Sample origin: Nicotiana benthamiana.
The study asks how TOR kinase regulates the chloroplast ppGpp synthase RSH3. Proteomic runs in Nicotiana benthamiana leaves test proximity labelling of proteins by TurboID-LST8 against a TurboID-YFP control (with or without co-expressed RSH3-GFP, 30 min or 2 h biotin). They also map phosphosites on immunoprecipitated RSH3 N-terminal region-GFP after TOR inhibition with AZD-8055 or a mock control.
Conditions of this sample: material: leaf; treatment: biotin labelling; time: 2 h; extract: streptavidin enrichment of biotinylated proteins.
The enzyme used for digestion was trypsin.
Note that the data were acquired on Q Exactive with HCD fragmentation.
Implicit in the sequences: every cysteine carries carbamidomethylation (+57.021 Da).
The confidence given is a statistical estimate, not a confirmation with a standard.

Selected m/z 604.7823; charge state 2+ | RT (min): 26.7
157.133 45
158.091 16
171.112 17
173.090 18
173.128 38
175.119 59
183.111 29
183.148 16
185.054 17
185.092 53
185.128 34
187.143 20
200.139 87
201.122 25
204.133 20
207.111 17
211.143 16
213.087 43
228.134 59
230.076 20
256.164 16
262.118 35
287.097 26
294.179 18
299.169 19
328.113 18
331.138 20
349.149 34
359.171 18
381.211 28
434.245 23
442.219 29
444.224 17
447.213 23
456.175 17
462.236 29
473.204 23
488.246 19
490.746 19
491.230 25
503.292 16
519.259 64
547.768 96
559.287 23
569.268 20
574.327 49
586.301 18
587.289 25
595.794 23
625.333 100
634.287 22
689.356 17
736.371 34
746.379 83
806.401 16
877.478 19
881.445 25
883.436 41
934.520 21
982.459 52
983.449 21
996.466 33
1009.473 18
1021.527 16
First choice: DPDQQPFSFK
Reliability: secure
Runners-up: nothing close
Molecular formula: C55H77N13O18
Matched intensity: 19%
Observed mass: 1207.550 Da
Order taken from the database: D1-P2, P6-F7, F9-K10
Ion assignments: 625.333 is y5; 185.092 is a2; 213.087 is b2; 736.371 is y6-NH3; 996.466 is y8; 381.211 is y3; 881.445 is y7; 294.179 is y2; 328.113 is b3; 456.175 is b4